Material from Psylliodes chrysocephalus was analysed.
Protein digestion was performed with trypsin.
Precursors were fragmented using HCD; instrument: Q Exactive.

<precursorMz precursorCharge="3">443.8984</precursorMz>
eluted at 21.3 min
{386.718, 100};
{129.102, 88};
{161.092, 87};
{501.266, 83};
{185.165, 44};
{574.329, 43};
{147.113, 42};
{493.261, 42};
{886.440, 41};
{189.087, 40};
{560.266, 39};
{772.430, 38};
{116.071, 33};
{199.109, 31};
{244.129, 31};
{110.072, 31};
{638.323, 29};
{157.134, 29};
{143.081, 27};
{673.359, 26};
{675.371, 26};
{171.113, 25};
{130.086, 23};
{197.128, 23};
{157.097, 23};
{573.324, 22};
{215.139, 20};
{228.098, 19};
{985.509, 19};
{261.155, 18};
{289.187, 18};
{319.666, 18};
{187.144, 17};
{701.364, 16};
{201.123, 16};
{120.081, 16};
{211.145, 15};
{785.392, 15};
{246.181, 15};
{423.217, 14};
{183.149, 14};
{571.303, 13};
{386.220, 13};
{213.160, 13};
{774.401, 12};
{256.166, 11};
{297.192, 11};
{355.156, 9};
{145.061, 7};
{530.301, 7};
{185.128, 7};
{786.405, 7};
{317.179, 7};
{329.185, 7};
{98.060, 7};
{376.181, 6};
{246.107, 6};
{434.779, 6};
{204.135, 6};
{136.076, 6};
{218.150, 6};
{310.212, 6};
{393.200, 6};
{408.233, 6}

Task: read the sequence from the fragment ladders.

With m/z 443.8984 and charge 3+, the precursor has a neutral mass of 1328.673 Da.

The y series goes from the C-terminus, and its starting value is water plus a proton (19.018):
y1 147.113: +128.095 = K
y2 218.150: +71.037 = A
y3 289.187: +71.037 = A
y5 501.266: +212.079 = a gap that may be D + P (this step gives no order)
y6 638.323: +137.057 = H
y7 785.392: +147.069 = F
y8 886.440: +101.048 = T
y9 985.509: +99.069 = V
The whole peptide (MH+) lies 344.17 above the last y ion, matching unidentified residues

Reading the b ions from the N-terminus, with a proton (1.007) as the start:
b2 189.087: +188.080 = a gap that may be G + M, or S + T (this step gives no order)
b3 246.107: +57.020 = G

Joining the ladders at b 246.107 and y 985.509: 99.07 = V

Result: <gap 188.080>GVVTFH<gap 212.079>AAK, incomplete where a mass is shown.

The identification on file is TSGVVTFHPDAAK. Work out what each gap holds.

The gap of 188.080 is TS, calculated 188.080.
The gap of 212.079 is PD, calculated 212.080.
The whole peptide comes to 1328.672 Da, against 1328.673 measured.

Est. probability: 0.99
Peak annotations:
y1-H2O	129.102
a2	161.092
y5	501.266
y1	147.113
y9++	493.261
y8	886.440
b2	189.087
internal-SGV	244.129
imm. H	110.072
y6	638.323
y1-NH3	130.086
b3-H2O	228.098
y9	985.509
y3	289.187
y6++	319.666
y2-NH3	201.123
imm. F	120.081
y7	785.392
y11++	571.303
internal-GVV	256.166
b3	246.107
y2	218.150
y7++	393.200